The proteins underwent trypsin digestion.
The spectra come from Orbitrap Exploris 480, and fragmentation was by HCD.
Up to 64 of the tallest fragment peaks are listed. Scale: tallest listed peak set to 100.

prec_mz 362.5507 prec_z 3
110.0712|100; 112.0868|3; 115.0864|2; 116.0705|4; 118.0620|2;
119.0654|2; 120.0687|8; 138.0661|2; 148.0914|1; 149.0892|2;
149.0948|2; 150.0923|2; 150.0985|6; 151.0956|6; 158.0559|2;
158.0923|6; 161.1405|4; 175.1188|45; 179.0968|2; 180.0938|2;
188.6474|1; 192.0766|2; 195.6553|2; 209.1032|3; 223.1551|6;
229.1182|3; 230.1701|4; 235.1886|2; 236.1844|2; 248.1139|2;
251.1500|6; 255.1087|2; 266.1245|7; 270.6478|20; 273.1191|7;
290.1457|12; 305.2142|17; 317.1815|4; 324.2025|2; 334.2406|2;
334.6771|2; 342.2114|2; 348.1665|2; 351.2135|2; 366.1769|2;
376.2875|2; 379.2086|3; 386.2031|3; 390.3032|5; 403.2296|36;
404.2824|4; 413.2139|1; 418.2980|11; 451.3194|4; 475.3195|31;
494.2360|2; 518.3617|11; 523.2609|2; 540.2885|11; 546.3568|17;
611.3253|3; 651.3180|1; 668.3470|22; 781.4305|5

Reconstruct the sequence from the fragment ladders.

The precursor at m/z 362.5507 with charge 3+ has a neutral mass of 1084.630 Da.

y series read C-terminus first; origin at water plus a proton (19.018):
y1 175.1188: +156.1010 = R
y2 290.1457: +115.0269 = D
y3 403.2296: +113.0839 = L/I
y4 540.2885: +137.0589 = H
y5 611.3253: +71.0368 = A
y6 668.3470: +57.0217 = G
Last y -> MH+ (whole peptide): 417.29 = L/I with the terminal +304.21

b ions, from the N-terminus, starting at a proton (1.007):
b1 418.2980: +417.2907 = L/I with the terminal +304.21
b2 475.3195: +57.0215 = G
b3 546.3568: +71.0373 = A

We match the spectrum to [+304.2071]-LGAHLDR, calculated mass 1084.631 Da. Telling L from I takes more than these masses.

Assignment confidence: very high
Fragment ions: Imm-H at 110.0712 | Imm-R-NH3 at 112.0868 | y1-NH3 at 158.0923 | y1 at 175.1188 | internal-AH at 209.1032 | internal-HL-CO at 223.1551 | internal-LD at 229.1182 | internal-HL at 251.1500 | internal-GAH at 266.1245 | y4++ at 270.6478 | y2-NH3 at 273.1191 | y2 at 290.1457 | whole tag at 305.2142 | y6++ at 334.6771 | b4++ at 342.2114 | internal-HLD at 366.1769 | internal-GAHL at 379.2086 | y3-NH3 at 386.2031 | a1 at 390.3032 | y3 at 403.2296 | b1 at 418.2980 | b2 at 475.3195 | a3 at 518.3617 | y4-NH3 at 523.2609 | y4 at 540.2885 | b3 at 546.3568 | y5 at 611.3253 | y6-NH3 at 651.3180 | y6 at 668.3470